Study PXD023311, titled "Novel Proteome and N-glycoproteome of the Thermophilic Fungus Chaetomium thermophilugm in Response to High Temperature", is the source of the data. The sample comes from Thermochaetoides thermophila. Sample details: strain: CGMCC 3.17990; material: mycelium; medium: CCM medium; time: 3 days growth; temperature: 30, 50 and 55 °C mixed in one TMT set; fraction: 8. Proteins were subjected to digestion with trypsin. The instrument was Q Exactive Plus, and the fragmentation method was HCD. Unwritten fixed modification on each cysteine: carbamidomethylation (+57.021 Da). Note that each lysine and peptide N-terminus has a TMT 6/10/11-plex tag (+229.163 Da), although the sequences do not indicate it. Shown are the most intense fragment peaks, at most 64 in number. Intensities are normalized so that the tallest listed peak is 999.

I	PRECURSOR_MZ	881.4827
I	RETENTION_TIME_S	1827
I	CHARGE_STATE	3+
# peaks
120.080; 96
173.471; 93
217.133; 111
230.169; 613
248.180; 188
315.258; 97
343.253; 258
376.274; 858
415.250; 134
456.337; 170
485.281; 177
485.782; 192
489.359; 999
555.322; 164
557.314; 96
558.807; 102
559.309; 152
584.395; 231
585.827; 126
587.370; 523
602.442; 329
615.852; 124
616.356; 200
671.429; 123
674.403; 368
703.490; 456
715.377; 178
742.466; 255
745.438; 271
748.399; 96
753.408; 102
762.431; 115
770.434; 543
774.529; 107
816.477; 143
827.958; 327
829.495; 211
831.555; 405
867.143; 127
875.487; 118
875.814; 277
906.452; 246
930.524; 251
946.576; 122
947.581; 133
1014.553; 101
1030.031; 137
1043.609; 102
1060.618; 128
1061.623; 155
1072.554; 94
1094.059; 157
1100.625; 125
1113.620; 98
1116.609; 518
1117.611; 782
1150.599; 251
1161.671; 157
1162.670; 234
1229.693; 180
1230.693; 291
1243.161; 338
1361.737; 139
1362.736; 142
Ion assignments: no assignments
ID: no reliable match
Neutral mass: 2641.426 Da